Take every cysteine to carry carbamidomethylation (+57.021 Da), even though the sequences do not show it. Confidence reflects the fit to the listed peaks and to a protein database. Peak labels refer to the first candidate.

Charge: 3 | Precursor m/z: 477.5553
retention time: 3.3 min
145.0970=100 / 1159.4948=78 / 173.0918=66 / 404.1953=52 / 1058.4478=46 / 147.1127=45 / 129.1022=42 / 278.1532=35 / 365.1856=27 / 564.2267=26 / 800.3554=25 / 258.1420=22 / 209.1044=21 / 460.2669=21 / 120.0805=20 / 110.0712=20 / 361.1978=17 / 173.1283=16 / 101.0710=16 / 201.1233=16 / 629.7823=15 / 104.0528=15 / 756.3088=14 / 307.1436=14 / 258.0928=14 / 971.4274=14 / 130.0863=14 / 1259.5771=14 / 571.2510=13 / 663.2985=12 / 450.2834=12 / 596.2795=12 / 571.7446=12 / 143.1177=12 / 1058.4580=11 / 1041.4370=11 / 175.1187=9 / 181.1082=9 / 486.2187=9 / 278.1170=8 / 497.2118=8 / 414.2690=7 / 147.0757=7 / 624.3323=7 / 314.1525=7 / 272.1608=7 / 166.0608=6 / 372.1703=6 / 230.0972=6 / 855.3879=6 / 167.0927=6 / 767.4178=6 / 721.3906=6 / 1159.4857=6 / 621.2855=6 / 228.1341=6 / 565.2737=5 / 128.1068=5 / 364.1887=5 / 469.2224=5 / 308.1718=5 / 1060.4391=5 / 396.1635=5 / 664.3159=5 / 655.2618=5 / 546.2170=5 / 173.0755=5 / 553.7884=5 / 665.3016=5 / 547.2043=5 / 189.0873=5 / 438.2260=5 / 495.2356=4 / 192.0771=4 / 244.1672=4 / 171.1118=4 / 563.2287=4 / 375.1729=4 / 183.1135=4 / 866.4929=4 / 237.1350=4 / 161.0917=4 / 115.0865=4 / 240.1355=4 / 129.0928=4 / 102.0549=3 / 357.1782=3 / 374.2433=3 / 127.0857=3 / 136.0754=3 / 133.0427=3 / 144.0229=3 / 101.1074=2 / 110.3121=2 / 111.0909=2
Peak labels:
ion	m/z
y(1)	147.1127
y(2)	307.1436
y(3)	404.1953
y(4)	564.2267
y(5)	663.2985
y(6)	800.3554
y(8)	971.4274
y(8)++	486.2187
y(9)	1058.4478
y(10)	1159.4948
y(11)++	629.7823
y(12)++	665.3016
b(2)	173.0918
b(3)	272.1608
y(1)-H2O	129.1022
y(1)-NH3	130.0863
y(4)-H2O	546.2170
y(4)-NH3	547.2043
y(9)-NH3	1041.4370
y(10)-H2O++	571.2510
y(10)-NH3++	571.7446
a(2)	145.0970
a(3)	244.1672
internal AV-CO	143.1177
internal TS-CO	161.0917
internal AV	171.1118
internal VT-CO	173.1283
internal VT-H2O	183.1135
internal TS	189.0873
internal VT	201.1233
internal CP-CO	230.0972
internal HV	237.1350
internal CP	258.0928
internal SGNH	396.1635
imm. K	101.1074
imm. H	110.0712
imm. C(cam)	133.0427
Interpretation: TAVTSGNHVCPCK [99%]
Elemental formula: C57H95N19O20S2 | Monoisotopic mass: 1429.6442 Da | Precursor mass error: -0.1 ppm | Bond coverage: 11 of 12 | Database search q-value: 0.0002

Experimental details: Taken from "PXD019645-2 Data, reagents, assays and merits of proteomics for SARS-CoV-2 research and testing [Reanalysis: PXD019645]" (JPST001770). The proteins had been digested by trypsin. The mass spectrometer was Orbitrap Fusion Lumos.